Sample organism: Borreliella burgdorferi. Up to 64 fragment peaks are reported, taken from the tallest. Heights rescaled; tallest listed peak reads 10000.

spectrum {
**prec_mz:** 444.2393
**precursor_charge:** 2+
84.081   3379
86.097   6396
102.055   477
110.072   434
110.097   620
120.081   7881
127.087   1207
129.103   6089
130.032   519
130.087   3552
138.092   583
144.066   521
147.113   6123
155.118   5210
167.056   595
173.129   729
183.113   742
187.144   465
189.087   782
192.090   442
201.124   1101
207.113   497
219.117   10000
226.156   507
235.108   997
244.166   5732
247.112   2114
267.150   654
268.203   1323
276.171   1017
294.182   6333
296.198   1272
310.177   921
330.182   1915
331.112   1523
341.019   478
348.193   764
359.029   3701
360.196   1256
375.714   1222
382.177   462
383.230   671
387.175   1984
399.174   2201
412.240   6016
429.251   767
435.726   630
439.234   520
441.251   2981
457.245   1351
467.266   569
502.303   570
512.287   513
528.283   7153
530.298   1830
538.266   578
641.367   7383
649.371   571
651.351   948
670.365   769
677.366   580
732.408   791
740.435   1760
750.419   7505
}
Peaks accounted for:
219.117 a2
120.081 imm F
641.367 y5
528.283 y4
86.097 imm L/I
294.182 y2
147.113 y1
129.103 y1-H2O
412.240 prec-CH4SO(2+)
130.087 y1-NH3
84.081 imm K-NH3
441.251 y3
247.112 b2
330.182 int. ISF-H2O
530.298 b5-CH4SO
740.435 y6
296.198 b3-CH4SO
360.196 b3
201.124 int. IS
276.171 y2-H2O
235.108 int. SF
348.193 int. ISF
183.113 b2-CH4SO
173.129 int. IS-CO
383.230 b4-CH4SO
435.726 prec-NH3(2+)
677.366 b6-CH4SO
207.113 int. SF-CO
382.177 int. SFF
Peptide candidates:
1) M(ox)VISFFK - high
Molecular formula: C43H66N8O10S | Calculated monoisotopic mass: 886.4623 Da | Cleavages seen: 6 of 6 | Measured neutral mass: 886.464 Da | Order taken from the database: none